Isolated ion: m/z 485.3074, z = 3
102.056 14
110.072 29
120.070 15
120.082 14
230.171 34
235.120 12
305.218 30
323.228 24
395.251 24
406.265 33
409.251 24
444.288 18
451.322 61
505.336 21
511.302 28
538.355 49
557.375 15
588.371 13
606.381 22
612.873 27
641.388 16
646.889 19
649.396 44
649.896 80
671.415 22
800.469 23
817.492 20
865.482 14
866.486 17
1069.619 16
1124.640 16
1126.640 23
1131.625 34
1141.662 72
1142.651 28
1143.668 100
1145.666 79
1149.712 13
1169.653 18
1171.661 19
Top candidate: [+304.2071]-RLNEVSK[+304.2071], probability 95%
PTMs: a TMTpro tag on the N-terminus and a TMTpro tag on K7; Chemical formula: C51[13C]14H114N14[15N]4O18; Precursor mass error: +6.5 ppm; Explained intensity: 19%; Bonds covered: 3 of 6; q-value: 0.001; Protein: Syndetin (Vps50, Q8CI71); Taxon: Mus musculus; Neutral mass: 1452.900 Da; Stretches of unproven order: R1-E4
Identified fragments:
y1 451.322
y2 538.355
b4^2 409.251
b4-NH3 800.469
b3-NH3 671.415
b4 817.492
b2-NH3 557.375
immonium E 102.056

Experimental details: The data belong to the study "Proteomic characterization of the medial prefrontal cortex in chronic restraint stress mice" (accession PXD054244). Biological source: Mus musculus. Recorded for this sample: material: medial prefrontal cortex. The proteins had been digested by trypsin. The mass spectrometer was Orbitrap Fusion Lumos.